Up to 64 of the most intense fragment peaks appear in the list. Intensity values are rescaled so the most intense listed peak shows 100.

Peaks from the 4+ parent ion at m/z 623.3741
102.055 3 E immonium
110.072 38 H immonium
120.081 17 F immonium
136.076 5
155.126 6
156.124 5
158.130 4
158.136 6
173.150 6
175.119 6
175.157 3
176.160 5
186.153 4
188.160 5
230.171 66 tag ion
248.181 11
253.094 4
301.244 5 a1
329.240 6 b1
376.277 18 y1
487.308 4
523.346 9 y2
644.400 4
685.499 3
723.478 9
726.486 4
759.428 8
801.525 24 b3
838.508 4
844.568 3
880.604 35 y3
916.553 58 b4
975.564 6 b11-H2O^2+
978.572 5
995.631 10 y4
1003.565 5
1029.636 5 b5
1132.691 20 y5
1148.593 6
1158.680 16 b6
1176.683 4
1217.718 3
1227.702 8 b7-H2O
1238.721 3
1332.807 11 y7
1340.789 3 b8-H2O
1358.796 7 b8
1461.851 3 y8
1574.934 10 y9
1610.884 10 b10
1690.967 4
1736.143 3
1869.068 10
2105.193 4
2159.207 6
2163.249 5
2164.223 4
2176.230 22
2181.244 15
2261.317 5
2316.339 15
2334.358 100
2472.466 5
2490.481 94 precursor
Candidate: [TMT6plex]-VK[TMT6plex]DDIESLHDK[TMT6plex]FK[TMT6plex]
Confidence in the match: confident
PTMs: a TMT 6/10/11-plex tag on the N-terminus, a TMT 6/10/11-plex tag on K2, a TMT 6/10/11-plex tag on K11 and a TMT 6/10/11-plex tag on K13 | Calculated mass: 2489.4665 Da | Mass error: +0.3 ppm | Bond coverage: 10 of 12 | From protein: Cytoplasmic dynein 1 heavy chain 1 (DYNC1H1, Q14204) | Taxon: Homo sapiens

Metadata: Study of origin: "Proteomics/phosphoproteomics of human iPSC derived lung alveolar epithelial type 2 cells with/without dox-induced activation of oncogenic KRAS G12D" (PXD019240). Sample origin: Homo sapiens. The sample: strain: iPSC line with NKX2-1 GFP and SFTPC tdTomato reporters; material: iPSC-derived alveolar epithelial type 2 cells; genotype: doxycycline-inducible KRAS G12D in AAVS1; extract: whole proteome; tmt mix: doxycycline vs vehicle. Protease used: trypsin. The instrument used was Q Exactive HF-X. Charge deconvolution was applied to those fragments whose charge was readable.